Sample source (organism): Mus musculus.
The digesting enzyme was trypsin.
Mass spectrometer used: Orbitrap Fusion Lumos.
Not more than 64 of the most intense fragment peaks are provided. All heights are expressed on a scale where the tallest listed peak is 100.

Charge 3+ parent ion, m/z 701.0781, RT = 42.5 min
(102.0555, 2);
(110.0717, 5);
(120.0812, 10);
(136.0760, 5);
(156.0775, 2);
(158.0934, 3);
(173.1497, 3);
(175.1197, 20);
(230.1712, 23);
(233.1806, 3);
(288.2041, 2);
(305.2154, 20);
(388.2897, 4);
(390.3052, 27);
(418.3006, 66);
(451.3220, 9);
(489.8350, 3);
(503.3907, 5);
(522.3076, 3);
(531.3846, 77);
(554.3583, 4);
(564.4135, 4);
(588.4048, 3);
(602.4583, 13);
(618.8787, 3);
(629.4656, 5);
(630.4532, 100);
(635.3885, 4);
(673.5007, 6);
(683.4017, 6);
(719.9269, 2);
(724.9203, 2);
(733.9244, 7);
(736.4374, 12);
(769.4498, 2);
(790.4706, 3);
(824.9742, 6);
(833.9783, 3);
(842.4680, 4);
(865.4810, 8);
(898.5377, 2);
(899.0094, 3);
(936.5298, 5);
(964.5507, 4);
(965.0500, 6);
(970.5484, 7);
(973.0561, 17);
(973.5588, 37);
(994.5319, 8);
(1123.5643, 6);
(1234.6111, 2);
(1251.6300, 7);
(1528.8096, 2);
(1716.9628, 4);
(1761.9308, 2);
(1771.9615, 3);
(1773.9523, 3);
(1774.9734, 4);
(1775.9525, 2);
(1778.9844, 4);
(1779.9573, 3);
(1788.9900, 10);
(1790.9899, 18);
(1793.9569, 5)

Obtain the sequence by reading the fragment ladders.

Precursor at m/z 701.0781 and 3+, hence neutral mass 2100.212 Da.

Start at 19.018 (water plus a proton) and follow the y series from the C-terminus:
y1 175.1197: +156.1019 = R
y2 288.2041: +113.0844 = L/I
y4 522.3076: +234.1035 = a gap (could be A + Y, or F + S, or H + P, in either order)
y5 635.3885: +113.0809 = L/I
y6 736.4374: +101.0489 = T
y7 865.4810: +129.0436 = E
y8 994.5319: +129.0509 = E
y9 1123.5643: +129.0324 = E
y10 1251.6300: +128.0657 = Q
Mass difference, last y ion to MH+: 849.59 = a gap (could be K(+304.21) + L/I, after taking off the terminal +304.21, in either order)

Combined: <gap 849.59>QEEETL<gap 234.1035>LR. These steps give only the mass of each gap. Mass does not tell L from I, so L stands for either.

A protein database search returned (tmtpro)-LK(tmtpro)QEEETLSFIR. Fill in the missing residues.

(tmtpro)-LK(tmtpro) accounts for the 849.59 gap (calc. 849.593).
SF accounts for the 234.1035 gap (calc. 234.100).
The peptide's calculated mass is 2100.208 Da.

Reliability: firm, 99%
Peak annotations:
ion	m/z
imm E	102.0555
imm F	120.0812
y1-NH3	158.0934
y1	175.1197
y2	288.2041
intact tag	305.2154
a1	390.3052
b1	418.3006
b3++	489.8350
y4	522.3076
b4++	554.3583
b5++	618.8787
y5	635.3885
b6++	683.4017
b7-H2O++	724.9203
b7++	733.9244
y6	736.4374
b8++	790.4706
b9-H2O++	824.9742
b9++	833.9783
y11++	842.4680
y7	865.4810
b10-NH3++	899.0094
y8	994.5319
y9	1123.5643
y10-NH3	1234.6111
y10	1251.6300